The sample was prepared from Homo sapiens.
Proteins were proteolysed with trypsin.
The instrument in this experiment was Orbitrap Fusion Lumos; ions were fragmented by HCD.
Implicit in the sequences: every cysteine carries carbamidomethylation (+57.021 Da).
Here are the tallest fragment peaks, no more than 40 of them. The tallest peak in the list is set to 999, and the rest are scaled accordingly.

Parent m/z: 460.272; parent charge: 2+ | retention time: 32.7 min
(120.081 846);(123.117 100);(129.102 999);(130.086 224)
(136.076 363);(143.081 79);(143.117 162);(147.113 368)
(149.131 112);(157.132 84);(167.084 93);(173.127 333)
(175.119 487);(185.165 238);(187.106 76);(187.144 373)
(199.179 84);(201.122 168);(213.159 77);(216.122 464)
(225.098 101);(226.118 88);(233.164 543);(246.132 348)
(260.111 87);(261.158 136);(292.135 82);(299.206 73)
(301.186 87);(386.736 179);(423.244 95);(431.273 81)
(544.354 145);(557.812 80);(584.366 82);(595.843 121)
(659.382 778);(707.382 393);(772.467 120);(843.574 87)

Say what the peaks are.
| m/z | ion |
|---|---|
| 120.081 | F immonium |
| 659.382 | y5 |
| 233.164 | a2 |
| 175.119 | y1 |
| 386.736 | y6²⁺ |
| 544.354 | y4 |
| 261.158 | b2 |
| 772.467 | y6 |
| 431.273 | y3 |

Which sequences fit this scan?
FLDIQKR [confident, 99%]